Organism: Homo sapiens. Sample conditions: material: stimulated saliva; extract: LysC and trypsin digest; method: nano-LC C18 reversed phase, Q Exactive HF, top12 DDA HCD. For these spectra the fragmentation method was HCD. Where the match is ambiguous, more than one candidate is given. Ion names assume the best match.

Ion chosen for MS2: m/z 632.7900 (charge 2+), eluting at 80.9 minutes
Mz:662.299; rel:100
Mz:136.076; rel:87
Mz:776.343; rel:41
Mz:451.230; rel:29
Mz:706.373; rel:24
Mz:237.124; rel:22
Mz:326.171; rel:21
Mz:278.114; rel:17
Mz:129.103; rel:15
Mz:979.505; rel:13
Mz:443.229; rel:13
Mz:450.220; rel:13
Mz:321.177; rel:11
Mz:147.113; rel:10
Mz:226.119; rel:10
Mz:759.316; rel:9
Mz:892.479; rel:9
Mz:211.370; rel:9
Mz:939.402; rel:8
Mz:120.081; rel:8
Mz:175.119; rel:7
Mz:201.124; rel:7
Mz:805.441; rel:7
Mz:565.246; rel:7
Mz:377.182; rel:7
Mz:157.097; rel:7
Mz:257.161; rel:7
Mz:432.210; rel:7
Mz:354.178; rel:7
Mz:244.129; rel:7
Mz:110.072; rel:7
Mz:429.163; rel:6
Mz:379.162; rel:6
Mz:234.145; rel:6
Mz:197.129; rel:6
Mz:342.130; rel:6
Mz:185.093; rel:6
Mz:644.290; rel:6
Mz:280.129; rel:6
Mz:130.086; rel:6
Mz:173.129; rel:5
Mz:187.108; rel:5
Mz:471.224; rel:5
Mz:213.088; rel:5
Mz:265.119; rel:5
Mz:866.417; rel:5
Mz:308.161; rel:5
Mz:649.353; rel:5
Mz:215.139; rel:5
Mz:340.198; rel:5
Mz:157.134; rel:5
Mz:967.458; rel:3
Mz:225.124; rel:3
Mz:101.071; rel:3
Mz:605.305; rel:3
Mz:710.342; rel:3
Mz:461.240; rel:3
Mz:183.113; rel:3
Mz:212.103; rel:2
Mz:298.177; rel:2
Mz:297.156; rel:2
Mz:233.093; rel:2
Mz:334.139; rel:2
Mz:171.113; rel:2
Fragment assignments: 101.071 [Imm-Q], 129.103 [y1-H2O], 130.086 [y1-NH3], 136.076 [Imm-Y], 147.113 [y1], 185.093 [internal-PD-CO], 197.129 [a2], 212.103 [internal-NP], 213.088 [internal-PD], 215.139 [internal-LT], 225.124 [b2], 234.145 [y2], 237.124 [internal-TY-CO], 265.119 [internal-TY], 278.114 [internal-YN], 298.177 [a3], 308.161 [b3-H2O], 321.177 [y3], 326.171 [b3], 342.130 [internal-PDE], 379.162 [internal-TYN], 429.163 [internal-PDES], 432.210 [y4-H2O], 450.220 [y4], 471.224 [b4-H2O], 565.246 [y5], 644.290 [y6-H2O], 662.299 [y6], 759.316 [y7-NH3], 776.343 [y7], 939.402 [y8]
Putative IDs:
1) (-17.03)-QLTYNPDESSK: 99%
Modifications: cyclisation to pyroglutamate on the N-terminus | Formula: C54H81N13O22 | Mass error: +2.8 ppm | Share of listed intensity explained: 66% | Protein's organism: Homo sapiens | Measured neutral mass: 1263.565 Da